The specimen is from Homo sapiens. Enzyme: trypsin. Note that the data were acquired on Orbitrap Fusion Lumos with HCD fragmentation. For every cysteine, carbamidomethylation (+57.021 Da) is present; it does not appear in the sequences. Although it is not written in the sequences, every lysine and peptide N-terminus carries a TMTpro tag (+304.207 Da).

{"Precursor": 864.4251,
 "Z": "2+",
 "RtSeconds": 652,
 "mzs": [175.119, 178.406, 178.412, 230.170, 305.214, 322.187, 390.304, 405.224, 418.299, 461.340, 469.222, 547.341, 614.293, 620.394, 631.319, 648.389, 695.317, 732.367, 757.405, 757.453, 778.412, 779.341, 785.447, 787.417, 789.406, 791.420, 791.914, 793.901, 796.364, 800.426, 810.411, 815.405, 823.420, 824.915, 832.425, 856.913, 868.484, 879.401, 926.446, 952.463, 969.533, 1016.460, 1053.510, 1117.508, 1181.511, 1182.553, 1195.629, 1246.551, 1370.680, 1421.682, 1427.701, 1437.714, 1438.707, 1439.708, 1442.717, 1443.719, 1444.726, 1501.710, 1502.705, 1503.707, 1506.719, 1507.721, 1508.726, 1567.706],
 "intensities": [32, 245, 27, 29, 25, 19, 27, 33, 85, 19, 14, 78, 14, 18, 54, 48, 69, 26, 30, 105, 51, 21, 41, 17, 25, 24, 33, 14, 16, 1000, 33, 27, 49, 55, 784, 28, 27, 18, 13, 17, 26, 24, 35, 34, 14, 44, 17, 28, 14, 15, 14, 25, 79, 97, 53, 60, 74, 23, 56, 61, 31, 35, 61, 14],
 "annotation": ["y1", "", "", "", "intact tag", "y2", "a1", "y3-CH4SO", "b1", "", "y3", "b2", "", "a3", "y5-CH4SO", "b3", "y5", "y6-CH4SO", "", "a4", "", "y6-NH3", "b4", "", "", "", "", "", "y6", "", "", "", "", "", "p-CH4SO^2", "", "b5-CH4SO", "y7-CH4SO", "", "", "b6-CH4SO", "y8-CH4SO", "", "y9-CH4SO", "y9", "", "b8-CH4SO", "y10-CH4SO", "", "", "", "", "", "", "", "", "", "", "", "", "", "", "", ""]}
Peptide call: LETHM[Oxidation]TPEM[Oxidation]FR (90%)
Modified residues: oxidation on M5 and oxidation on M9
Molecular formula: C68[13C]7H119N17[15N]2O23S2
Precursor error: +0.8 ppm
Protein match: ATP-dependent RNA helicase A (DHX9, Q08211)
Location: 785-795
Species: Homo sapiens